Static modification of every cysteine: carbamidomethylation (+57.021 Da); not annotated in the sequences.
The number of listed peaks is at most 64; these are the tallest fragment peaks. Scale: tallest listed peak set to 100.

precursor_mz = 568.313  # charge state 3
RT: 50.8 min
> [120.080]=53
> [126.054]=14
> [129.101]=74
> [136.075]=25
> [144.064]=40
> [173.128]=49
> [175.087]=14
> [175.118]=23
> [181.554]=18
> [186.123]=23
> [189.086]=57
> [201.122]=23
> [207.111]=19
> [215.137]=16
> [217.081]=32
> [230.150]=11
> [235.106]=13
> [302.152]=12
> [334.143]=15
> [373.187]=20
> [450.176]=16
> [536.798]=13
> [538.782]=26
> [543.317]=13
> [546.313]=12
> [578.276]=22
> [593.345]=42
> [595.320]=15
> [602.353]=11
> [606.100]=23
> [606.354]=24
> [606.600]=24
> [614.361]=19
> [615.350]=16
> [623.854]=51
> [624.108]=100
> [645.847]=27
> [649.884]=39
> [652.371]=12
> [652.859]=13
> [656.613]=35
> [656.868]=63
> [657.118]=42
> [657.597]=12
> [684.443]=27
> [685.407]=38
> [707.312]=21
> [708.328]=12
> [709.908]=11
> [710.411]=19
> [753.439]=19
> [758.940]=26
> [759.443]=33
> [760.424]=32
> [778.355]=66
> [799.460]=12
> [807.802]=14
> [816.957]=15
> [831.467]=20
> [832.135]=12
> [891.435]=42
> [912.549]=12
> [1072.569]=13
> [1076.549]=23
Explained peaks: 215.137 = y2 +PV, 684.443 = y6, 912.549 = y8 +LD, 536.798 = y9++ +C, 593.345 = y10++ +L, 649.884 = y11++ +L, 685.407 = y12++ +A, 758.940 = y13++ +F, 334.143 = b3 +ADF, 120.080 = imm F, 759.443 = y13++ 13C
Rank 1: ADFALLCLDGKRKPV
Chance of being right: 99%
PTMs: only the fixed ones
Formula: C76H127N21O21S
Bonds covered: 8 of 14
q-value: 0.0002
From protein: Lactotransferrin (LTF, P02788)
Protein positions: 588-602
Species: Homo sapiens

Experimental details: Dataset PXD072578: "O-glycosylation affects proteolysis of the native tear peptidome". Species of origin: Homo sapiens. The workflow contained no protease digestion step. Fragment spectra were generated by HCD and measured on Orbitrap Eclipse.